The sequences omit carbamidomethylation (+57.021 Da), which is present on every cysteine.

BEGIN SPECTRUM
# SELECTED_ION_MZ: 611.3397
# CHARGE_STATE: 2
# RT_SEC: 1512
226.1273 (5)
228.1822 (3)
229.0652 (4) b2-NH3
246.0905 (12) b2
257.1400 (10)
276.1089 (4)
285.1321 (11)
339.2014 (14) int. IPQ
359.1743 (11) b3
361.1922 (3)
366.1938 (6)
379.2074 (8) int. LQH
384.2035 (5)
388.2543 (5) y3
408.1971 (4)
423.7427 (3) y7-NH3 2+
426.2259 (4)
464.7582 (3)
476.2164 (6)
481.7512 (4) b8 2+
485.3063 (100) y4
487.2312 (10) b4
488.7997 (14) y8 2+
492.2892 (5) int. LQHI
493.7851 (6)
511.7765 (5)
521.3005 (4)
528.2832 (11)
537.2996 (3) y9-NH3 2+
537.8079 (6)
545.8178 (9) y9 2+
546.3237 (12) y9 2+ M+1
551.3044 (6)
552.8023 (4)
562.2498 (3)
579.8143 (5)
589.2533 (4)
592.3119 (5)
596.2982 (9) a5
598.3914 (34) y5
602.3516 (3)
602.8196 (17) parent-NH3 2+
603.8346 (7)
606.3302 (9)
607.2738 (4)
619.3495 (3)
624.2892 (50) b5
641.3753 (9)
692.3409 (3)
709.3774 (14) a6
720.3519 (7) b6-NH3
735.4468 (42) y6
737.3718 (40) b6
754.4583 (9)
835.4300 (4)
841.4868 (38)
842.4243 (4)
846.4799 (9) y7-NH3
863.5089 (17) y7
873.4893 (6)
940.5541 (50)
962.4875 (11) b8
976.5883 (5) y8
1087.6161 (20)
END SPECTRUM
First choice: MNLQHIPQIK
Match probability: 0.99
Runners-up: none
Monoisotopic mass: 1220.6700 Da
Explained intensity: 62%
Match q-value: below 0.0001
Neutral mass: 1220.665 Da

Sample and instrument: In terms of species, the sample is from Flavobacterium sp. F52. Sample conditions: material: whole cells; medium: minimal A medium with glucose. The enzyme used for digestion was trypsin. The instrument was Orbitrap Fusion.